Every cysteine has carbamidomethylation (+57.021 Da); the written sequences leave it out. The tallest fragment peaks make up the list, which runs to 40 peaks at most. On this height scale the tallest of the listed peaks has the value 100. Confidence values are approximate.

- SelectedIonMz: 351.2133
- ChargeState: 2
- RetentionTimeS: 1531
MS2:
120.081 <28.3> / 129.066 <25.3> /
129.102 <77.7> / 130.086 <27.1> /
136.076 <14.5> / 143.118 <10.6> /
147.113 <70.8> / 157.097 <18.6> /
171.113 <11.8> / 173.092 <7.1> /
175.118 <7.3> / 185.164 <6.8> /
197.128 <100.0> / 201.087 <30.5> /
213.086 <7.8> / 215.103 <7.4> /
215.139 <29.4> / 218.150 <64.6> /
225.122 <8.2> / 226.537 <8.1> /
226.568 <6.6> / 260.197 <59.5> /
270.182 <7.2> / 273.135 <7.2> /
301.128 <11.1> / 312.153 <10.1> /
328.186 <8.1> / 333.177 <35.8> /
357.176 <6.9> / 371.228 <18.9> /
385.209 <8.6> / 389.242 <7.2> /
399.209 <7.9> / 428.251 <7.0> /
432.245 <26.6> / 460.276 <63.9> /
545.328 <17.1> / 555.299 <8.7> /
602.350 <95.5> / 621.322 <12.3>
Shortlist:
1. VGLVDAK	very strong, 99%
Backbone bonds with an ion: 6 of 6
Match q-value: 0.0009
Taxon: Fervidobacterium pennivorans
Peak assignments: a2 at 129.10, y1-17 at 130.09, internal-GL-28 at 143.12, y1 at 147.11, b2 at 157.10, internal-GL at 171.11, internal-VD at 215.10, y2 at 218.15, b3 at 270.18, internal-LVD at 328.19, y3 at 333.18, internal-GLVD at 385.21, y4 at 432.25, y5 at 545.33, y6 at 602.35

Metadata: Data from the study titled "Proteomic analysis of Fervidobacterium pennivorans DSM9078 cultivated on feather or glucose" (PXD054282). This one is from Fervidobacterium pennivorans DSM 9078. Sample details: strain: DSM 9078; genome: CP003260. The enzyme used for digestion was trypsin. These spectra were measured on Orbitrap Exploris 480.